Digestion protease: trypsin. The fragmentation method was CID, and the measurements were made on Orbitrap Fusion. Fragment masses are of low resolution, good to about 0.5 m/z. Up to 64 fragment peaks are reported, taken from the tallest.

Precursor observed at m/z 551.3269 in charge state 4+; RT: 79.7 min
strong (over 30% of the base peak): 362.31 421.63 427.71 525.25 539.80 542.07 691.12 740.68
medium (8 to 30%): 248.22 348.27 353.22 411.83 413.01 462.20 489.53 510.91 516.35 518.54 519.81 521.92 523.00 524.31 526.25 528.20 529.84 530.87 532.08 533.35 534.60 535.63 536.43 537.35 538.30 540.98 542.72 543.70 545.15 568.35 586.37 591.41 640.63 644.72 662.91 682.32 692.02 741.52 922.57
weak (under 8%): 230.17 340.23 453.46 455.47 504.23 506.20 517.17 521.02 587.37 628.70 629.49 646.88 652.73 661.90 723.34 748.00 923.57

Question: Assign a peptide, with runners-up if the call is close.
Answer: (tmt)-APSTHVTK(tmt)PSFSQK(tmt) (firm)

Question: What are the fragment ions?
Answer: 362.31 b5++; 411.83 b6++; 427.71 b8+++ or y7+++; 462.20 b7++ or y6++; 504.23 y2; 539.80 y10+++; 568.35 b4-H2O; 586.37 b4; 587.37 b4 isotope; 591.41 y3; 640.63 y7++; 691.12 y8++; 723.34 b5; 740.68 y9++; 922.57 y6

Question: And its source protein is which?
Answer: Rho GTPase-activating protein 21 (ARHGAP21, Q5T5U3), residues 628 to 641.

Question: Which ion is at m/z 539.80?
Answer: Ion y10+++ is the peak at m/z 539.80: the last 10 residues (HVTKPSFSQK), charge 3+.

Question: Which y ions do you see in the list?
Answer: y2, y3, y6, y7, y8, y9 and y10.